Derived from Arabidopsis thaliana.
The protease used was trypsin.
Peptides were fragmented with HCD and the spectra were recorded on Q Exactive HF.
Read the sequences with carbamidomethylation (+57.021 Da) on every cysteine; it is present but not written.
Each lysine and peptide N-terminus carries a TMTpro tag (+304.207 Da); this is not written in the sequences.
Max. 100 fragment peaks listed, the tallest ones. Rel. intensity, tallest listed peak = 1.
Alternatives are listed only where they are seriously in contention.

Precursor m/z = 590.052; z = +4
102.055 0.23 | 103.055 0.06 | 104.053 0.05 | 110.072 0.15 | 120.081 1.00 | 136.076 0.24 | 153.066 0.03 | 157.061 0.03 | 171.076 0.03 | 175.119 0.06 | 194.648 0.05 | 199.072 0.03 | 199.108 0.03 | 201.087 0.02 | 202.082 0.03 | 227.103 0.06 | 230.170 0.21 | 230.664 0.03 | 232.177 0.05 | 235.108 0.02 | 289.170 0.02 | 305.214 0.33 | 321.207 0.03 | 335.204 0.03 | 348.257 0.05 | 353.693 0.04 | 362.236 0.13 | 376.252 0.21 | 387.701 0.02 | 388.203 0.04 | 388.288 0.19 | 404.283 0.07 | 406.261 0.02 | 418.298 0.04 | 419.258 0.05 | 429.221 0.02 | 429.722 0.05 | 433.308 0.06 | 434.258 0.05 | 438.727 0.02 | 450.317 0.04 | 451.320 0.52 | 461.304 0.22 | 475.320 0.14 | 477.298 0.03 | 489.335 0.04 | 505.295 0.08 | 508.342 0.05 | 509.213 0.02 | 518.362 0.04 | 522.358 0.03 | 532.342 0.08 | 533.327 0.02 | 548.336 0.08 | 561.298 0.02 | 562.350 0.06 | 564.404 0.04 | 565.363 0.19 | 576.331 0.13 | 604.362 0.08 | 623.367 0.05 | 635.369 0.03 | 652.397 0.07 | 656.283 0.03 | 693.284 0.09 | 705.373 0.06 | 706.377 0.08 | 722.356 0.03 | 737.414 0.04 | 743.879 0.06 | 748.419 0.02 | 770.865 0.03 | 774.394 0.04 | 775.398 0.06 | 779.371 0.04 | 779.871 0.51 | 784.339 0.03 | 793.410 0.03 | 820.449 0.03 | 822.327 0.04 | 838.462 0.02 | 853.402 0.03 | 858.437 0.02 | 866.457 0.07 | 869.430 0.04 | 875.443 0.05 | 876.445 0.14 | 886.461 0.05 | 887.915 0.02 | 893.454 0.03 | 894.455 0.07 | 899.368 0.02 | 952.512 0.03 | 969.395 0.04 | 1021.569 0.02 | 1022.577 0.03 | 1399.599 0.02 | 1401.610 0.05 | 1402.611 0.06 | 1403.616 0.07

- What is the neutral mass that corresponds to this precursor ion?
  Mass (neutral) 2356.179 Da, computed as (m/z − 1.00728) × 4.

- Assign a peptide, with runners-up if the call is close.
  1. GVEFEYREEDFSNK, probability 99%

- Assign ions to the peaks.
  120.081: immonium F, 451.320: y1+, 779.871: b10++, 305.214: tag ion, 136.076: immonium Y, 102.055: immonium E, 461.304: b2+, 565.363: y2+, 362.236: b1+, 548.336: y2-NH3+, 866.457: b5+, 652.397: y3+, 562.350: a3+, 433.308: a2+, 737.414: b4+, 635.369: y3-NH3+, 722.356: b9++, 770.865: b10-H2O++, 853.402: b11++, 202.082: internal SN, 235.108: internal FS, 838.462: a5+, 887.915: b12-H2O++